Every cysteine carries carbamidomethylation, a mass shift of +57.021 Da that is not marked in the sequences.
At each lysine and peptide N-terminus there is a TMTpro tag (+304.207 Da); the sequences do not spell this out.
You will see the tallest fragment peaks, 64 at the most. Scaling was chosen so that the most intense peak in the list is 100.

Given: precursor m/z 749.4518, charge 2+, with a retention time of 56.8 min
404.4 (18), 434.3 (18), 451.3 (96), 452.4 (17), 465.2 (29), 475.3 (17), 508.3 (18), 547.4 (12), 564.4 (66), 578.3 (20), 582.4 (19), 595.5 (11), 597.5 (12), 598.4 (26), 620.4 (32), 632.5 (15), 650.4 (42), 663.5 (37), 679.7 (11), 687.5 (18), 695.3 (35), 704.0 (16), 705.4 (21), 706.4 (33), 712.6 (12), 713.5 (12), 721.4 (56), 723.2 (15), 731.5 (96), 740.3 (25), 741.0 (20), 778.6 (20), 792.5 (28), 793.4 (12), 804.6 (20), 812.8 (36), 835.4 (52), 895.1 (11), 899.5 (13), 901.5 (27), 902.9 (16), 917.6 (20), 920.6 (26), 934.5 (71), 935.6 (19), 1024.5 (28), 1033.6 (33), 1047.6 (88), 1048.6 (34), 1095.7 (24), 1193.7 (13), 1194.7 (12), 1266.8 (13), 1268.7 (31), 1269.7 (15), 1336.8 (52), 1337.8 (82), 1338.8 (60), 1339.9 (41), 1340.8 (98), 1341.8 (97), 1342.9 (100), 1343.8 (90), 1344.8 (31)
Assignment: CLQEVLK (prob. 0.95)
Modified residues: only the fixed ones
Molecular formula: C54[13C]14H118N12[15N]4O18S
Monoisotopic mass: 1496.8882 Da
Backbone bonds with an ion: 6 of 6
Precursor neutral mass: 1496.889 Da
Labelled peaks:
mz,ion
451.3,y1
452.4,y1 isotope
465.2,b1
547.4,y2-NH3
564.4,y2
578.3,b2
663.5,y3
706.4,b3
740.3,precursor-H2O 2+
792.5,y4
793.4,y4 isotope
835.4,b4
917.6,b5-NH3
920.6,y5
934.5,b5
935.6,b5 isotope
1033.6,y6
1047.6,b6
1048.6,b6 isotope

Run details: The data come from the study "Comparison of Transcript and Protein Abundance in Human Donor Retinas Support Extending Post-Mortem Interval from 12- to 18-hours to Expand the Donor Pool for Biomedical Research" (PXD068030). The material is from Homo sapiens. Sample details: material: retina (macular punch inferior to fovea); mixed in multiplex: post-mortem interval 12 h and 18 h, 7 donors; fraction: high pH fraction 27% acetonitrile. Digestion of the proteins employed trypsin. MS2 spectra: CID, acquired on Orbitrap Eclipse. The fragment scans are low resolution (about ±0.5 m/z).